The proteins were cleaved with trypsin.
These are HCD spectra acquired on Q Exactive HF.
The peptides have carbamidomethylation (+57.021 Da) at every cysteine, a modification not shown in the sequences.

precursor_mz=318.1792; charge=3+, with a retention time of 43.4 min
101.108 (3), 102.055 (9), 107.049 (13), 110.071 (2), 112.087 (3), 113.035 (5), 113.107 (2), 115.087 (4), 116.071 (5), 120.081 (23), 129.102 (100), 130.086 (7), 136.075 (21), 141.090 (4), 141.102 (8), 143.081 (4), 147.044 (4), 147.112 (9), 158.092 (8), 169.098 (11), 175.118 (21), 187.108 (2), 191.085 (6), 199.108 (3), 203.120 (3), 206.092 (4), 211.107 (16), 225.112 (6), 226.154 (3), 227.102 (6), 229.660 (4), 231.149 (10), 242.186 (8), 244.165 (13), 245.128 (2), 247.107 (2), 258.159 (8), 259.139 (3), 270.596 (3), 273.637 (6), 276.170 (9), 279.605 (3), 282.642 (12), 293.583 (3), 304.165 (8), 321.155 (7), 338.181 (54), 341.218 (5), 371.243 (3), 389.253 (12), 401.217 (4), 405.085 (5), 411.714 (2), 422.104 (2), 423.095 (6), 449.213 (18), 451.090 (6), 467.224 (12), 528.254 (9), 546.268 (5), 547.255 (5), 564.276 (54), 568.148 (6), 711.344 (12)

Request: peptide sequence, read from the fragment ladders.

Precursor m/z = 318.1792, charge = 3+, neutral mass = 951.516 Da.

y series, C-terminal end first, starting from the mass of water plus a proton (19.018):
y1 175.118: +156.100 = R
y2 338.181: +163.063 = Y
y3 467.224: +129.043 = E
y4 564.276: +97.052 = P
y5 711.344: +147.068 = F
Gap from the last y ion to MH+: 241.18 = a gap consistent with K + L/I

b ladder as read from the N-terminus, with a proton (1.007) as the base:
b2 242.186: +241.179 = a gap consistent with K + L/I
b3 389.253: +147.067 = F

From these steps alone: [241.179]FPEYR.

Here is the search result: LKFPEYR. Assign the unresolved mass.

241.179 = LK (calculated 241.179)
The whole peptide comes to 951.518 Da, against 951.516 measured.

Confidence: secure
Fragment matches: [(101.108, "K immonium"), (102.055, "E immonium"), (112.087, "R-17 immonium"), (120.081, "F immonium"), (136.075, "Y immonium"), (158.092, "y1-17"), (175.118, "y1"), (199.108, "int PE-28"), (225.112, "y3-18^2"), (227.102, "int PE"), (242.186, "b2"), (245.128, "int FP"), (273.637, "y4-18^2"), (276.170, "int KF"), (282.642, "y4^2"), (321.155, "y2-17"), (338.181, "y2"), (371.243, "b3-18"), (389.253, "b3"), (411.714, "y6-17^2"), (449.213, "y3-18"), (467.224, "y3"), (546.268, "y4-18"), (547.255, "y4-17"), (564.276, "y4"), (711.344, "y5")]